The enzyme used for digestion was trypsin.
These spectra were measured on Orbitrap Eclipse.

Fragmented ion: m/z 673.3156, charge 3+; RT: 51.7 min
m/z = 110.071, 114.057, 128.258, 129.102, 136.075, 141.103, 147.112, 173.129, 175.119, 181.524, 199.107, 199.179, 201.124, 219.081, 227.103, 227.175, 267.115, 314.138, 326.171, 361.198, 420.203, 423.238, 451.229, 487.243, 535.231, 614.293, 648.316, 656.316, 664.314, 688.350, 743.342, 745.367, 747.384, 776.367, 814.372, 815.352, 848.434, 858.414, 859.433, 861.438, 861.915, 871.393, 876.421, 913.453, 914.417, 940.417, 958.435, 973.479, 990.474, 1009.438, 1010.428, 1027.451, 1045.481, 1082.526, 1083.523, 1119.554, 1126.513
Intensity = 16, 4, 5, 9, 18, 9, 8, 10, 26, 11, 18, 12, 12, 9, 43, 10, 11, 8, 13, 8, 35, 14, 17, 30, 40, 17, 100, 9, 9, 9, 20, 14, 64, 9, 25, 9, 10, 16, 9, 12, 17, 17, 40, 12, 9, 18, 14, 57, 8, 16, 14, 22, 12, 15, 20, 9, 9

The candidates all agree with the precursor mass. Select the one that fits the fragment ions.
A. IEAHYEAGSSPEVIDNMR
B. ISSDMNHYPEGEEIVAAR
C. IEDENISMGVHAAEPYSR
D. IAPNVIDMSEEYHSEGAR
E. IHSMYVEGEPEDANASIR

Select A (IEAHYEAGSSPEVIDNMR).

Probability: 99%
Identified fragments: 110.07 [Imm-H], 136.08 [Imm-Y], 175.12 [y1], 199.11 [internal PE-CO], 227.10 [internal PE], 314.14 [internal SPE], 326.17 [internal PEV], 420.20 [y3], 423.24 [a4], 451.23 [b4], 487.24 [y8++], 535.23 [y4], 614.29 [b5], 648.32 [y5], 743.34 [b6], 747.38 [y6], 814.37 [b7], 858.41 [y7-H2O], 871.39 [b8], 876.42 [y7], 940.42 [b9-H2O], 958.44 [b9], 973.48 [y8], 1027.45 [b10-H2O]